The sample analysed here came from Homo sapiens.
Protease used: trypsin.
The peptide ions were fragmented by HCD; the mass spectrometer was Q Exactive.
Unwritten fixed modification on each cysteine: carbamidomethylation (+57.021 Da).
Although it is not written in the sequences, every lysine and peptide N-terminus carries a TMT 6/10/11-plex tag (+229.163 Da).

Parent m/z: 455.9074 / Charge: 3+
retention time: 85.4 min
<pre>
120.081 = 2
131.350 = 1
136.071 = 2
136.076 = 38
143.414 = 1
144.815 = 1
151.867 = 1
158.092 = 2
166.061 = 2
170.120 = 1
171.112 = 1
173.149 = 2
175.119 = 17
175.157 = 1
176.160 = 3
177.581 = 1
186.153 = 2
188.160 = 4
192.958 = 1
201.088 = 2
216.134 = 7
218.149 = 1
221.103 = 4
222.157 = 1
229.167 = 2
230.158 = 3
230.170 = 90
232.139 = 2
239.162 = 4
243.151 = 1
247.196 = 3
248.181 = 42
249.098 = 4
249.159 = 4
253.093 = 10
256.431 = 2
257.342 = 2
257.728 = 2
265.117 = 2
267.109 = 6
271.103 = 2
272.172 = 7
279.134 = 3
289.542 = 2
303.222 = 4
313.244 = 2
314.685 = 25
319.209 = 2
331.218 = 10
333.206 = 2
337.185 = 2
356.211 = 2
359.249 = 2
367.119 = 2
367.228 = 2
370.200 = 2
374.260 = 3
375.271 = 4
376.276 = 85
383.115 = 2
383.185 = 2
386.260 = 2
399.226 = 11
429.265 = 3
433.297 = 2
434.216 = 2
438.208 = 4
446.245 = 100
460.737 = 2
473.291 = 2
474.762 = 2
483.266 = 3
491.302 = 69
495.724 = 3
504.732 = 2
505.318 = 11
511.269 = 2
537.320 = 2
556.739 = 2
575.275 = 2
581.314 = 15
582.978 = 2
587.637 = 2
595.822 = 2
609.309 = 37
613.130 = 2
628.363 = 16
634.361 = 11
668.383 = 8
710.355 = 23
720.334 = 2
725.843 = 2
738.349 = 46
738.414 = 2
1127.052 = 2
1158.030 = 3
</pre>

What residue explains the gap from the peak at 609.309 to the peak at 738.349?
Here the gap is 129.040, a match for glutamate (E) with its residue mass of 129.043.

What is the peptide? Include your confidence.
TDYEHDK
How sure: near certain

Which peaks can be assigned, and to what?
y1 +K (376.28), y2 +D (491.30), y3 +H (628.36), y3++ (314.69), y5++ +YE (460.74), b1 +T (331.22), b2 +D (446.25), b3 +Y (609.31), b4 +E (738.35), b5++ +H (438.21), b6++ +D (495.72), y1-NH3 (359.25), y2-H2O (473.29), y4-H2O++ (370.20), b4-H2O (720.33), a1 (303.22), a3 (581.31), a4 (710.36), int. EH-H2O (249.10), int. HD (253.09), int. EH (267.11), imm(Y) (136.08), intact tag (230.17)